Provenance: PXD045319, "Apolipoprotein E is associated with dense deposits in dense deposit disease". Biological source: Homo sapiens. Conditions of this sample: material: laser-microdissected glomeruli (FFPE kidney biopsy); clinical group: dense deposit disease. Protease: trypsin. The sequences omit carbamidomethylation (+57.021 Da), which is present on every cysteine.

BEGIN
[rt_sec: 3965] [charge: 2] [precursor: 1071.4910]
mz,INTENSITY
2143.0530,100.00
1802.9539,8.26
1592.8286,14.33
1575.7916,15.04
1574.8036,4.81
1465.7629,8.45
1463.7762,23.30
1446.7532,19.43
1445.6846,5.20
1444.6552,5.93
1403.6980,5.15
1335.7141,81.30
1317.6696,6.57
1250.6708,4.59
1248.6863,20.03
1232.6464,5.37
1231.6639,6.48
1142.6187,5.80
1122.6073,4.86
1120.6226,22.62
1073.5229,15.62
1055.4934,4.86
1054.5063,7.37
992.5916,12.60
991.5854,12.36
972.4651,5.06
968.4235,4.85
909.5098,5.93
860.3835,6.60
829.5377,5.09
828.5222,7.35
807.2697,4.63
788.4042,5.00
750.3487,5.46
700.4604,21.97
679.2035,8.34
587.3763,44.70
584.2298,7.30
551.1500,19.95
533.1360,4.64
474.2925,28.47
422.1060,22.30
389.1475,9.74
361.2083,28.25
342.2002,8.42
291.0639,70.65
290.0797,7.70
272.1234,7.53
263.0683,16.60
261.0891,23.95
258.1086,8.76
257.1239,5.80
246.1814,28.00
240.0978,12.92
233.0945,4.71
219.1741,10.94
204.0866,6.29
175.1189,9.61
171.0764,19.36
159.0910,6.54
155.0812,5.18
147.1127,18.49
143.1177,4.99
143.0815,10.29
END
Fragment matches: -
Candidate: no peptide assigned
Neutral mass: 2140.967 Da